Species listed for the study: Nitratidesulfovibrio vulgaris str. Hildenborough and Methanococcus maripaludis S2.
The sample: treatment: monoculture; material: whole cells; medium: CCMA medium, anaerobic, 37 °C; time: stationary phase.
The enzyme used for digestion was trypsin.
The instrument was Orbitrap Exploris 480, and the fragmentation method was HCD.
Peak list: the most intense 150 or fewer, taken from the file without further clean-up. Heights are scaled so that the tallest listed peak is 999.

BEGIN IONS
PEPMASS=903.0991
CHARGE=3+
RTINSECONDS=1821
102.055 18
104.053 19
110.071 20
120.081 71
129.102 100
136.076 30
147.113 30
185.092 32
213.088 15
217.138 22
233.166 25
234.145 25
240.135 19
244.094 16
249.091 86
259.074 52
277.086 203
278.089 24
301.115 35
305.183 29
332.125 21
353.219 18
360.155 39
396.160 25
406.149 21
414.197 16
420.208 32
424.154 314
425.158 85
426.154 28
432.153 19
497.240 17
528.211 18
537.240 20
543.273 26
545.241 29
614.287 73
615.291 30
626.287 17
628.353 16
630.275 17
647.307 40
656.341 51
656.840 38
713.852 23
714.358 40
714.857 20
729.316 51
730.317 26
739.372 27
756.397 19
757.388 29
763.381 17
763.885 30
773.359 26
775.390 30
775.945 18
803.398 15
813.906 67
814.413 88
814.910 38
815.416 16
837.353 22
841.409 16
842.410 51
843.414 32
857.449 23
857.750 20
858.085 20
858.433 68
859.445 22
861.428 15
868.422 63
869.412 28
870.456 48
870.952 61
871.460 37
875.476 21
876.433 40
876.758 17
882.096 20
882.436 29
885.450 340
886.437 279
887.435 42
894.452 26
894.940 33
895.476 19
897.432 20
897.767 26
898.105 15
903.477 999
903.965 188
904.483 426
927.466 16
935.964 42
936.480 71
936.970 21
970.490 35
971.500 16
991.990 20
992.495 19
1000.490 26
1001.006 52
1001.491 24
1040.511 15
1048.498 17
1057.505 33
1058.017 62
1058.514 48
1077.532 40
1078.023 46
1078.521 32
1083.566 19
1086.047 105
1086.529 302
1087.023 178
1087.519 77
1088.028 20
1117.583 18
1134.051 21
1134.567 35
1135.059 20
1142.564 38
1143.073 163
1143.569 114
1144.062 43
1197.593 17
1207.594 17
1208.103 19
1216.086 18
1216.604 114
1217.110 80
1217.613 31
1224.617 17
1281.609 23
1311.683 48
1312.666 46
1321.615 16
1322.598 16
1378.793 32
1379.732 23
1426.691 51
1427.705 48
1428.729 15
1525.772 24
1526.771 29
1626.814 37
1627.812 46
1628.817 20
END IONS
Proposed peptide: M(+15.99)EFLGNEMITVDGGNLKIDGHDASK, confident
Calculated mass: 2706.2629 Da | Precursor mass error: +4.6 ppm | Backbone bonds with an ion: 20 of 24 | From protein: Diaminopimelate decarboxylase (lysA, Q6LXZ3) | Residues the ladder does not order: M1-E2, G13-N15, G20-H21
Assigned peaks:
b3	424.15
b2	277.09
y1-H2O	129.10
y16++ 13C	814.41
a2	249.09
b3 13C	425.16
y6	614.29
imm(F)	120.08
y16++	813.91
y17++ 13C	870.95
b2-H2O	259.07
y14	1426.69
y8	842.41
y13++	656.34
y7	729.32
y13	1311.68
y14 13C	1427.71
y17++	870.46
y16 13C	1627.81
y18++	935.96
y21-NH3++	1077.53
y14++ 13C	714.36
b3-CH4SO	360.16
y16++ 13C2	814.91
y22++	1142.56
y13++ 13C	656.84
y17++ 13C2	871.46
y16	1626.81
y9	970.49
int. GNE	301.12
y20++	1057.51
y8 13C	843.41
y4	420.21
y15++ 13C	763.89
y1	147.11
y6 13C	615.29
y3	305.18
y15 13C	1526.77
y19++	1000.49
y7 13C	730.32
prec-NH3+++ 13C	897.77
y2	234.15
a3	396.16
b2 13C	278.09
y15	1525.77
y14++	713.85
b11	1281.61
b7	837.35
y22-NH3++	1134.05
b3-H2O	406.15
y14++ 13C2	714.86
prec-NH3+++	897.43
y16 13C2	1628.82
b4	537.24
imm(H)	110.07
y19-NH3++	991.99
int. GNEM	432.15
y19-NH3++ 13C	992.50
y23-NH3++ 13C	1208.10
imm(M)	104.05
y10	1083.57
y23++	1216.09
imm(E)	102.06
y15++	763.38
y20-H2O++	1048.50
y23-NH3++	1207.59
y16++ 13C3	815.42
int. LGNE	414.20
y9 13C	971.50
y18-NH3++	927.47
prec-NH3+++ 13C2	898.11
y17-H2O++	861.43
b2-CH4SO	213.09